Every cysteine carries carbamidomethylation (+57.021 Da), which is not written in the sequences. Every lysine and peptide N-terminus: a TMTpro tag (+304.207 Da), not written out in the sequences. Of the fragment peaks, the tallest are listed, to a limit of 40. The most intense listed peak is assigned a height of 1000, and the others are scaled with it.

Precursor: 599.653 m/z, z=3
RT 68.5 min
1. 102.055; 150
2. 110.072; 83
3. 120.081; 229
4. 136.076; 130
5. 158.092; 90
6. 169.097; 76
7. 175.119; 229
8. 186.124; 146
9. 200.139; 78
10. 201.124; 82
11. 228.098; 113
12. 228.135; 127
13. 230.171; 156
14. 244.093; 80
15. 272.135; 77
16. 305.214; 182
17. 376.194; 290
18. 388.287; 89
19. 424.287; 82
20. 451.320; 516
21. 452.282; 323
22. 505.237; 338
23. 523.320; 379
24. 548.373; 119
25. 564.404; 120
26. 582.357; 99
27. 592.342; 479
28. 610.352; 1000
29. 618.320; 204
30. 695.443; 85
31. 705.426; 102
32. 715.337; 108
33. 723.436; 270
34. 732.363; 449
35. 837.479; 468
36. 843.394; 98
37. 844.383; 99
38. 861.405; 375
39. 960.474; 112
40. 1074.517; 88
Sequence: FASINVENIESNR (high)
Modified residues: only the fixed ones | Formula: C71[13C]7H126N20[15N]2O26 | Protein match: Fructose-bisphosphate aldolase 5, cytosolic (FBA5, O65581) | Location: 40-52 | Neutral mass: 1795.937 Da
Ion assignments: 610.352 (b3), 592.342 (b3-H2O), 837.479 (b5), 732.363 (y6), 523.320 (b2), 861.405 (y7), 505.237 (y4), 452.282 (b1), 376.194 (y3), 723.436 (b4), 120.081 (imm. F), 175.119 (y1), 618.320 (y5), 305.214 (intact tag), 102.055 (imm. E), 228.135 (int. IN), 960.474 (y8), 715.337 (y6-NH3), 705.426 (b4-H2O), 582.357 (a3), 844.383 (y7-NH3), 843.394 (y7-H2O), 158.092 (y1-NH3), 1074.517 (y9), 695.443 (a4), 424.287 (a1), 201.124 (int. SI), 244.093 (int. EN), 200.139 (int. IN-CO), 272.135 (y2-NH3)

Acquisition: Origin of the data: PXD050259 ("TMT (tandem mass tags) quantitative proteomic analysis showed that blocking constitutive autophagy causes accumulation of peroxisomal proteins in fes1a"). Sample: Arabidopsis thaliana. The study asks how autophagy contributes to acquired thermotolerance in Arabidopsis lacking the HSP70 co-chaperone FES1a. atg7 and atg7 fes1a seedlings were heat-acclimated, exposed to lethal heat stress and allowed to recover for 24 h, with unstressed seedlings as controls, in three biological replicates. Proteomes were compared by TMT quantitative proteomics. The sample: material: seedlings; medium: MS solid medium. Proteolysis: trypsin. The peptide ions were fragmented by HCD; the mass spectrometer was Q Exactive HF.